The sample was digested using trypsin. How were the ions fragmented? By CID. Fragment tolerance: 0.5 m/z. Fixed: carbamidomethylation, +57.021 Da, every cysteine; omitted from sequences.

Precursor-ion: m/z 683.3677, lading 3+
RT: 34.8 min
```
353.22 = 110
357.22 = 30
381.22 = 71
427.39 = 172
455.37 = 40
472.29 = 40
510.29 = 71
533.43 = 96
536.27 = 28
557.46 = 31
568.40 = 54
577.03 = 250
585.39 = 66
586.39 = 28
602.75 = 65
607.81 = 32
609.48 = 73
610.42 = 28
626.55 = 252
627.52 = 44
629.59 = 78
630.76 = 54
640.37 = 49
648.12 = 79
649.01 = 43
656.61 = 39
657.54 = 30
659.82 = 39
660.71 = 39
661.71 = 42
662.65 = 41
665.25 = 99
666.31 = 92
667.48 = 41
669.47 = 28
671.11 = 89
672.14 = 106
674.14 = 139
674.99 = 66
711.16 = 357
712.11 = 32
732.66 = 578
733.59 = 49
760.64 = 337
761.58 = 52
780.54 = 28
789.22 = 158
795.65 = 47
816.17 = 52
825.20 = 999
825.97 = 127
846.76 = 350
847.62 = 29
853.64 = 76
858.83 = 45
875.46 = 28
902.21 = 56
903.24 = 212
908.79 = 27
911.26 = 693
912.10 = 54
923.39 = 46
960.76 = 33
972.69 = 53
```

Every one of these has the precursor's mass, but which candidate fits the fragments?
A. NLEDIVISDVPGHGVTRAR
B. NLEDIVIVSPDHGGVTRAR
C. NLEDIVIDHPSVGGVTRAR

Answer B: NLEDIVIVSPDHGGVTRAR.

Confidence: 0.99
Fragment annotation:
427.39: y8^2+
533.43: y10^2+
577.03: y11^2+
626.55: y12^2+
732.66: y14^2+
789.22: y15^2+
846.76: y16^2+
911.26: y17^2+
357.22: b3
472.29: b4
674.14: y13-H2O^2+